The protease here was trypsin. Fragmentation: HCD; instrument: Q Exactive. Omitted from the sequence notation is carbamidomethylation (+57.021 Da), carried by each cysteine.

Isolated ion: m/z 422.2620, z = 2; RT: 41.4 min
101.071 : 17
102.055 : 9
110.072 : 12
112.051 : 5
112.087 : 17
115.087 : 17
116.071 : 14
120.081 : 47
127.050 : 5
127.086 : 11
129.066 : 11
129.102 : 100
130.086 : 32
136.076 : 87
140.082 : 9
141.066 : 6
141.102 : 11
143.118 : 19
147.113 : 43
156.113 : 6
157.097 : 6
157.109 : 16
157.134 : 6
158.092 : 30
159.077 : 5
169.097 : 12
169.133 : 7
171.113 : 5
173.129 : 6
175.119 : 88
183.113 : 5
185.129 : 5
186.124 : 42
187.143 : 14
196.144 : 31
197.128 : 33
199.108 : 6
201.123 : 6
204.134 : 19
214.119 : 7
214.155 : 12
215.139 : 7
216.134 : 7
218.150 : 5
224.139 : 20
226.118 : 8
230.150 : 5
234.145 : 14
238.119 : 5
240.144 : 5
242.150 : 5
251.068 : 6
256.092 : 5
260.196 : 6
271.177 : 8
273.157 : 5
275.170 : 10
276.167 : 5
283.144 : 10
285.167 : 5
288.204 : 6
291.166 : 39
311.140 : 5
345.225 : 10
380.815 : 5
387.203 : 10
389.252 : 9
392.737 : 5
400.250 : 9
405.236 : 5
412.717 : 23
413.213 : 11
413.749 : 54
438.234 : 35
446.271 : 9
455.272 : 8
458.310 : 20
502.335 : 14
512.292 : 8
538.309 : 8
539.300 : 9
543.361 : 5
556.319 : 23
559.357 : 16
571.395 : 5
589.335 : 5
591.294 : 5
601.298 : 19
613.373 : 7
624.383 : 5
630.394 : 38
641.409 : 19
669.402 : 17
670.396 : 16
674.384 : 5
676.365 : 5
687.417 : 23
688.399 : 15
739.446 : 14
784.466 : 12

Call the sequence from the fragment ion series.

Precursor (2+) at m/z 422.2620: neutral mass 842.509 Da.

y series | from C-terminus | start H2O + H+ (19.018):
y1 175.119: +156.101 = R
y2 288.204: +113.085 = L/I
y3 389.252: +101.048 = T
y4 446.271: +57.019 = G
y5 559.357: +113.086 = L/I
y6 687.417: +128.060 = Q
The gap from the last y ion to the whole peptide (MH+) is 156.10, which corresponds to R

Start at 1.007 (a proton) and follow the b series from the N-terminus:
b2 285.167: +284.160 = tentatively Q + R, order unknown
b4 455.272: +170.105 = tentatively A + V, or G + L/I, order unknown
b5 556.319: +101.047 = T
b6 669.402: +113.083 = L/I
From the last b ion up to MH+ less water: 156.10 = R

The spectrum is assigned to RQLGTLR, calculated mass 842.509 Da. The masses do not tell L from I, so that choice is not read from the ladders.

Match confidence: very high
Peak annotations:
- 101.071: immonium Q
- 112.087: immonium R-17
- 157.109: y1-18
- 158.092: y1-17
- 175.119: y1
- 271.177: y2-17
- 285.167: b2
- 288.204: y2
- 389.252: y3
- 413.749: parent-17^2
- 446.271: y4
- 455.272: b4
- 538.309: b5-18
- 539.300: b5-17
- 556.319: b5
- 559.357: y5
- 641.409: a6
- 669.402: b6
- 670.396: y6-17
- 687.417: y6